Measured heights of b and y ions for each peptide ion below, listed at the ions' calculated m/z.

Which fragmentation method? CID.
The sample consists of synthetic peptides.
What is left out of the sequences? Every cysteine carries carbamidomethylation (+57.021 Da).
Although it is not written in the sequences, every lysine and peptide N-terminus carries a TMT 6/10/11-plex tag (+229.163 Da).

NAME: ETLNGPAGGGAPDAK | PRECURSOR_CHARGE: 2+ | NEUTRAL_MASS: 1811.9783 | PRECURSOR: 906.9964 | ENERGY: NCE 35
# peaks
359.213;23.07 b1
376.276;38.45 y1
447.313;100.00 y2
460.260;15.38 b2
562.340;2.56 y3
573.345;20.51 b3
620.828;2.56 y12^2+
659.393;74.37 y4
677.370;5.13 y13^2+
687.387;46.14 b4
730.430;10.25 y5
744.409;30.76 b5
787.451;17.94 y6
841.462;7.69 b6
844.473;30.76 y7
901.494;2.56 y8
912.499;5.13 b7
969.520;10.25 b8
972.531;5.13 y9
1026.542;15.38 b9
1069.584;30.76 y10
1083.563;17.94 b10
1126.605;64.11 y11
1154.600;46.14 b11
1240.648;25.63 y12
1353.732;7.69 y13
1366.680;100.00 b13
1437.717;28.20 b14
1454.780;28.20 y14

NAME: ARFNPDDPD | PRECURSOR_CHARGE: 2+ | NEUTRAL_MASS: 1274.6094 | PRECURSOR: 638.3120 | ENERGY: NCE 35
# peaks
465.753;13.00 b6^2+
488.212;17.00 y8^2+
523.267;100.00 b7^2+
558.204;13.00 y5
571.793;2.00 b8^2+
718.420;1.00 b4
1045.526;2.00 b7

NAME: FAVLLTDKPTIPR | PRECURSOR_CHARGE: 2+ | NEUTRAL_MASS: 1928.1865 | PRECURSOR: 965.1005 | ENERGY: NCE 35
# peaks
272.172;1.00 y2
377.239;14.00 b1
448.276;15.00 b2
470.811;11.00 y6^2+
486.303;3.00 y4
547.344;21.00 b3
583.356;10.00 y5
635.390;2.00 y9^2+
660.428;20.00 b4
673.926;1.00 b8^2+
691.932;1.00 y10^2+
772.976;1.00 b10^2+
773.512;17.00 b5
776.985;3.00 y12^2+
829.518;8.00 b11^2+
874.560;6.00 b6
878.045;2.00 b12^2+
940.614;100.00 y6
989.587;64.99 b7
1055.641;6.00 y7
1156.689;15.00 y8
1269.773;11.00 y9
1346.845;7.00 b8
1382.857;10.00 y10
1481.925;5.00 y11
1552.962;5.00 y12
1658.029;3.00 b11